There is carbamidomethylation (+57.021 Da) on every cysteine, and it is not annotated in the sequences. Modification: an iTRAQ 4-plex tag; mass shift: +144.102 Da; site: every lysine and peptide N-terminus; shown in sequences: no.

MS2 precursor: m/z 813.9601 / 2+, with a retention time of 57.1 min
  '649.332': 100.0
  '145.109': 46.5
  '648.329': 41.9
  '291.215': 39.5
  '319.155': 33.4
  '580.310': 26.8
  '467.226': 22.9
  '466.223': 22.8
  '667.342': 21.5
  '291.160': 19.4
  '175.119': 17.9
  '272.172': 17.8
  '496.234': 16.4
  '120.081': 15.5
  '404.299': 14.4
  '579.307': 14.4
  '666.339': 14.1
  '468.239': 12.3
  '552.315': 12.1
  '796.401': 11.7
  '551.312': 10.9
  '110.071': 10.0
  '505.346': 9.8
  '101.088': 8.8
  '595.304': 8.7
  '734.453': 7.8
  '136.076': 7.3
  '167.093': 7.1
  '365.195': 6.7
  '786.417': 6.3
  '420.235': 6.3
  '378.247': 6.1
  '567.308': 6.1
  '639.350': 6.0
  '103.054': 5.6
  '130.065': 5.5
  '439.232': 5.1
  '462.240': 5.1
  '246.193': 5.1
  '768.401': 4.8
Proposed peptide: YGMVAQVTQTLK [0.99]
Modifications: only the fixed ones | Molecular formula: C67[13C]6H123N17[15N]2O20S | Monoisotopic mass: 1625.9054 Da | Error: +0.1 ppm | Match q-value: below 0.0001 | Protein's organism: Homo sapiens | Measured neutral mass: 1625.906 Da | Order taken from the database: Y1-G2, Q6-V7, T8-Q9
Interpreted peaks: Y immonium (136.076); tag ion (145.109); y1 (291.215); b2 (365.195); y2 (404.299); a3 (468.239); b3 (496.234); y3 (505.346); a4 (567.308); b4 (595.304); b5-H2O (648.329); b5 (666.339); y5 (734.453)

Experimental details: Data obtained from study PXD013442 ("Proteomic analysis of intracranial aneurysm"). Sample source (organism): Homo sapiens. Experimental condition: material: brain vessel tissue; groups in itraq mix: control and three intracranial aneurysm subgroups (pooled). The enzyme used for digestion was trypsin. The peptide ions were fragmented by HCD; the mass spectrometer was LTQ Orbitrap.